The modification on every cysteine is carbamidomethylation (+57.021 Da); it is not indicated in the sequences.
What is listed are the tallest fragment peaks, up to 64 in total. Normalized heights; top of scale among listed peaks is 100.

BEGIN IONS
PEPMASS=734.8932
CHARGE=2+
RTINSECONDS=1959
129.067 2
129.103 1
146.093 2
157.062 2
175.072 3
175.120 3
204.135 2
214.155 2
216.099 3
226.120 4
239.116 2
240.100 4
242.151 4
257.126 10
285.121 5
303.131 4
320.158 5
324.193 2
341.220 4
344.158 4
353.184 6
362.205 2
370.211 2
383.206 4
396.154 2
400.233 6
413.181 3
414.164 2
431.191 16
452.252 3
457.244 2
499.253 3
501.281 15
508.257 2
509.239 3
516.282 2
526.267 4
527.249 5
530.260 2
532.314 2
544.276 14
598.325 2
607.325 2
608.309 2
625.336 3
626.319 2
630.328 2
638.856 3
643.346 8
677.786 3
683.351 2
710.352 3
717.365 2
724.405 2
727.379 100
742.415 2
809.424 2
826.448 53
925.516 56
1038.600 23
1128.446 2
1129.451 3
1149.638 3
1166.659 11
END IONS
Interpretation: SSQQLVVPETPQR
Conf.: confident, 99%
Theoretical neutral mass: 1467.7682 Da | Mass error: +2.5 ppm | Matched intensity: 86% | Cleavages seen: 10 of 12 | Observed mass: 1467.772 Da
Annotation: 157.062 -> b2-H2O, 175.072 -> b2, 175.120 -> y1, 214.155 -> internal-QL-CO, 216.099 -> internal-SQ, 226.120 -> internal-PQ, 242.151 -> internal-QL, 257.126 -> internal-QQ, 285.121 -> b3-H2O, 303.131 -> b3, 341.220 -> internal-QLV, 344.158 -> internal-SQQ, 370.211 -> internal-QQL, 383.206 -> y3-NH3, 400.233 -> y3, 413.181 -> b4-H2O, 414.164 -> b4-NH3, 431.191 -> b4, 457.244 -> internal-SQQL, 501.281 -> y4, 516.282 -> a5, 526.267 -> b5-H2O, 527.249 -> b5-NH3, 544.276 -> b5, 625.336 -> b6-H2O, 626.319 -> b6-NH3, 630.328 -> y5, 638.856 -> y11-H2O++, 643.346 -> b6, 710.352 -> y6-NH3, 724.405 -> b7-H2O, 727.379 -> y6, 742.415 -> b7, 809.424 -> y7-NH3, 826.448 -> y7, 925.516 -> y8, 1038.600 -> y9, 1149.638 -> y10-NH3, 1166.659 -> y10

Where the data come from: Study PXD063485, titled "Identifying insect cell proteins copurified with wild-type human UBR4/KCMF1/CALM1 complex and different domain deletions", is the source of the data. The origin of the sample is Trichoplusia ni. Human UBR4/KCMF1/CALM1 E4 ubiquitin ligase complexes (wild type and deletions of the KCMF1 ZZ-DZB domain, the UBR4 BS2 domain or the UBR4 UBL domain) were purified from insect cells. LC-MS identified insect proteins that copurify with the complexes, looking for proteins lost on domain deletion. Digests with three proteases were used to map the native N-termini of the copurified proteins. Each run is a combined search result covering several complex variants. Recorded for this sample: strain: High Five cells; material: purified recombinant human UBR4/KCMF1/CALM1 complex with copurified insect proteins; extract: HisTrap affinity and size-exclusion purification. The protein sample was treated with trypsin for digestion. Instrument: Orbitrap Exploris 480 (fragmentation by HCD).